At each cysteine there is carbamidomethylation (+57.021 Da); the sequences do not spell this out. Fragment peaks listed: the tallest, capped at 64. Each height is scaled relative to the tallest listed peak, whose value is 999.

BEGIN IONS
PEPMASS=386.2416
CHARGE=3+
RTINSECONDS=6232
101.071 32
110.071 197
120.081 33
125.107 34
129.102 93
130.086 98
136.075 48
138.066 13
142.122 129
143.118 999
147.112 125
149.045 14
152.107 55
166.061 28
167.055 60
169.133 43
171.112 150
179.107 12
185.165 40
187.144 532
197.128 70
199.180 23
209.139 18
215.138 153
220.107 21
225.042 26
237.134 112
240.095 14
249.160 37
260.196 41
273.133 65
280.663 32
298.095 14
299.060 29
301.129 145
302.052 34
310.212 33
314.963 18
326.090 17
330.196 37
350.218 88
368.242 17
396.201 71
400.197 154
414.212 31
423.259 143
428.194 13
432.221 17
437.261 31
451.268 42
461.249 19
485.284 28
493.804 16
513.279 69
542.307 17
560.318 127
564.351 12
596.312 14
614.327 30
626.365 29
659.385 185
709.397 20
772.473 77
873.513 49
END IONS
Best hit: GLLTIVHYLK
Assignment confidence: 0.99
PTMs: none
Molecular formula: C56H93N13O13
Theoretical neutral mass: 1155.7016 Da
Bond coverage: 8 of 9
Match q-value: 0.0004
Residues whose order the peaks leave open: G1-L2
Interpreted peaks:
  143.118 a2
  187.144 internal LT-CO
  110.071 immonium H
  659.385 y5
  400.197 internal VHY
  215.138 internal LT
  171.112 b2
  301.129 internal HY
  423.259 y3
  560.318 y4
  147.112 y1
  237.134 internal VH
  130.086 y1-NH3
  129.102 y1-H2O
  350.218 internal IVH
  772.473 y6
  197.128 internal LT-H2O
  513.279 internal IVHY
  273.133 internal HY-CO
  873.513 y7
  136.075 immonium Y
  451.268 internal TIVH
  260.196 y2
  330.196 y5 2+
  280.663 y4 2+
  414.212 internal HYL
  437.261 y7 2+
  209.139 internal VH-CO
  542.307 y4-H2O
  493.804 y8 2+

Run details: Digested with trypsin. For these measurements the instrument was Q Exactive and fragmentation was done by HCD.